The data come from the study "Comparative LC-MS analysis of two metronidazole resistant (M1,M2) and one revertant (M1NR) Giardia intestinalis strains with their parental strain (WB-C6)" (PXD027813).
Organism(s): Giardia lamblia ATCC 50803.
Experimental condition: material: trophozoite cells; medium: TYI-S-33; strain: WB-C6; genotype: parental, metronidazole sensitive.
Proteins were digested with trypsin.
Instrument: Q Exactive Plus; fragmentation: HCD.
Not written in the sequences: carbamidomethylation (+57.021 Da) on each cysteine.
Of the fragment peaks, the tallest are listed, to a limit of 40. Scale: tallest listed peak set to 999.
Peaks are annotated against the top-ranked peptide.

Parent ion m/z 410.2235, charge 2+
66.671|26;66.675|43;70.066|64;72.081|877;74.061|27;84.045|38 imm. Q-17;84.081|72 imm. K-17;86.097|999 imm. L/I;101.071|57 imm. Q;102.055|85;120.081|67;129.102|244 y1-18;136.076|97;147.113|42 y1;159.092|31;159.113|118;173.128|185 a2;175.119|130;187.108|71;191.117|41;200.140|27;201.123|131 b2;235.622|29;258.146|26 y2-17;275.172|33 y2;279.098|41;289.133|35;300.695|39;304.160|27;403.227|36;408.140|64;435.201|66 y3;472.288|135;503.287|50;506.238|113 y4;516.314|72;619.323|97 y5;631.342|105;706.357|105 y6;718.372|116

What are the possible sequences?
LSLACQK (confidence 99%)

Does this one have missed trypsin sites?
It has none.

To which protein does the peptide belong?
Alpha-7.1 giardin (GL50803_00103373, E2RTP6, Giardia intestinalis), residues 328 to 334; the same sequence is also encoded elsewhere (other genes: 2).

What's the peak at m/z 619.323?
The peak at m/z 619.323 belongs to y5, i.e. the last 5 residues (LACQK), charge 1+.